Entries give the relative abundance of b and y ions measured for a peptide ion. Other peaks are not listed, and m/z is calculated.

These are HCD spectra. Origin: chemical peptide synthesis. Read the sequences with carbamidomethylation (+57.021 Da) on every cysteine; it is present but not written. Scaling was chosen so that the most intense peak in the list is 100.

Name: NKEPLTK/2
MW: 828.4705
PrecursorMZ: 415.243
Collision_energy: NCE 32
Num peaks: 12
147.113 55 y1+
243.145 20 b2+
248.160 55 y2+
358.221 25 y6++
361.245 12 y3+
372.188 30 b3+
458.297 100 y4+
469.241 4 b4+
582.325 8 b5+
587.340 48 y5+
683.372 4 b6+
715.435 14 y6+

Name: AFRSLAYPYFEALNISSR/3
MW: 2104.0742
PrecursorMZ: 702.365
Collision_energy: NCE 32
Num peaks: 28
175.119 6 y1+
262.151 9 y2+
349.183 21 y3+
375.214 2 b3+
405.219 6 b7++
453.745 25 b8++
462.267 16 y4+
535.277 6 b9++
575.330 4 b5+
576.310 50 y5+
608.811 4 b10++
646.367 28 b6+
648.833 6 y11++
673.332 6 b11++
689.394 44 y6+
708.851 2 b12++
730.364 2 y12++
760.431 53 y7+
809.430 100 b7+
889.474 46 y8+
906.483 4 b8+
1036.542 47 y9+
1069.547 40 b9+
1199.605 13 y10+
1216.615 5 b10+
1296.658 8 y11+
1345.658 5 b11+
1416.695 4 b12+

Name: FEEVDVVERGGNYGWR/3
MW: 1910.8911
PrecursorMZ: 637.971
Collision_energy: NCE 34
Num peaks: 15
175.119 11 y1+
277.118 30 b2+
406.161 10 b3+
418.220 2 y3+
483.239 11 y8++
547.760 6 y9++
581.283 2 y4+
597.294 18 y10++
646.828 56 y11++
695.326 2 y5+
704.342 56 y12++
752.347 1 y6+
753.876 46 y13++
818.393 100 b7+
882.919 38 y15++

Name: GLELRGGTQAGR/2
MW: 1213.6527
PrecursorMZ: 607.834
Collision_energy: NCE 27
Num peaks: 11
171.113 7 b2+
175.119 14 y1+
232.140 5 y2+
300.155 5 b3+
303.178 5 y3+
458.260 100 y9++
569.341 10 b5+
646.327 26 y7+
912.490 7 b9+
983.527 8 b10+
1040.548 10 b11+